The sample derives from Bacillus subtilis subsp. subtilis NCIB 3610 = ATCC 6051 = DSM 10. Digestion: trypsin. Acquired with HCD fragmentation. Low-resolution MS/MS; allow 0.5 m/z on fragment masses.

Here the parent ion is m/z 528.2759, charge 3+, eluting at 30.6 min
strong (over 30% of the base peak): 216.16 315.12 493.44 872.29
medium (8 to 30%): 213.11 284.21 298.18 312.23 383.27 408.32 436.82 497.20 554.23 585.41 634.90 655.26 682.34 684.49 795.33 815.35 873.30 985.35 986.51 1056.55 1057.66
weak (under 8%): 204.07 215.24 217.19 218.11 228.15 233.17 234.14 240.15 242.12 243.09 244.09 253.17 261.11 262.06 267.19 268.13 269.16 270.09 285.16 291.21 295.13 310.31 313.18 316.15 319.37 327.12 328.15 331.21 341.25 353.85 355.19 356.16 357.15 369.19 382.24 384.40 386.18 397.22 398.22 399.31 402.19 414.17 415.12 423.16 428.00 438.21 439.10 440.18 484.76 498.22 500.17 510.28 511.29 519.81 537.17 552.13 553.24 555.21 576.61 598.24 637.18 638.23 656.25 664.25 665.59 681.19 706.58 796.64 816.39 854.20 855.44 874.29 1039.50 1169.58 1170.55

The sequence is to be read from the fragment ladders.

A precursor at m/z 528.2759 with charge 3+ means a neutral mass of 1581.806 Da.

For the y series, read from the C-terminus and start from water plus a proton (19.018):
y2 312.23: +293.21 = possibly H + R (order not shown)
y4 497.20: +184.97 = possibly A + N, or G + K/Q (order not shown)
y5 554.23: +57.03 = G
y6 655.26: +101.03 = T
y7 815.35: +160.09 = C(+57.02)
y8 872.29: +56.94 = G
y9 985.35: +113.06 = L/I
y10 1056.55: +71.20 = A
y11 1169.58: +113.03 = L/I
Beyond the last y ion, up to the whole peptide (MH+): 413.23 = a stretch that the mass alone does not identify

b series read N-terminus first; origin at a proton (1.007):
b2 216.16: +215.15 = possibly K/Q + S, or N + T (order not shown)
b3 315.12: +98.96 = V
b4 414.17: +99.05 = V
b6 598.24: +184.07 = possibly A + L/I, or P + S (order not shown)

These singly charged ions give only part of the sequence: {215.15}VVLALGC(cam)TG{184.97}{293.21}. L is written for L/I.

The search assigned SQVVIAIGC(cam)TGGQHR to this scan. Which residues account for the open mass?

- SQ: calculated 215.091, observed 215.15
- GQ: calculated 185.080, observed 184.97
- HR: calculated 293.160, observed 293.21
The peptide's calculated mass is 1581.805 Da.

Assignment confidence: 0.99
Assigned peaks: [(216.16, "b2"), (295.13, "y2-17"), (298.18, "b3-17"), (312.23, "y2"), (315.12, "b3"), (408.32, "y7^2"), (414.17, "b4"), (415.12, "b4+i"), (436.82, "y8^2"), (493.44, "y9^2"), (497.20, "y4"), (498.22, "y4+i"), (510.28, "b5-17"), (537.17, "y5-17"), (554.23, "y5"), (555.21, "y5+i"), (585.41, "y11^2"), (598.24, "b6"), (634.90, "y12^2"), (638.23, "y6-17"), (655.26, "y6"), (656.25, "y6+i"), (684.49, "y13^2"), (815.35, "y7"), (816.39, "y7+i"), (872.29, "y8"), (873.30, "y8+i"), (985.35, "y9"), (986.51, "y9+i"), (1056.55, "y10"), (1057.66, "y10+i"), (1169.58, "y11"), (1170.55, "y11+i")]